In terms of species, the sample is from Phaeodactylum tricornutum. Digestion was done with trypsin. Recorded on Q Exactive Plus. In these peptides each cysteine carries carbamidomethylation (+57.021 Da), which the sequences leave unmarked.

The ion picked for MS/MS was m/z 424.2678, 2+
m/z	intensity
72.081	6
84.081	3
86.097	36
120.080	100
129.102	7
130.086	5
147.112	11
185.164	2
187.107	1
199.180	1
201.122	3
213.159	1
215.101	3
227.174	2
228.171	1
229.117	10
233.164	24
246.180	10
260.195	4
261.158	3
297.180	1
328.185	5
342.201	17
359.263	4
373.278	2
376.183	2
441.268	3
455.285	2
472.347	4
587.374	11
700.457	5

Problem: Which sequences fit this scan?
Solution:
- FLDLLVK	0.95

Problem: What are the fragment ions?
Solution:
imm. V 72.081
imm. K-NH3 84.081
imm. L/I 86.097
imm. F 120.080
y1-H2O 129.102
y1-NH3 130.086
y1 147.112
int. LV-CO 185.164
int. LL-CO 199.180
int. LD-CO 201.122
int. LV 213.159
int. LL 227.174
y2-H2O 228.171
int. LD 229.117
a2 233.164
y2 246.180
b2 261.158
int. LDL 342.201
y3 359.263
b3 376.183
int. DLLV 441.268
int. LDLL 455.285
y4 472.347
y5 587.374
y6 700.457

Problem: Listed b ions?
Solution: b2 and b3.

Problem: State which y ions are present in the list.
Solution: y1, y2, y3, y4, y5 and y6.

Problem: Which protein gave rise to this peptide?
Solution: Tyrosine--tRNA ligase (PTTT1_LOCUS12061, A0A8J9S1Q6), residues 422 to 428.

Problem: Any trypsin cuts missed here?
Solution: Missed sites: 0.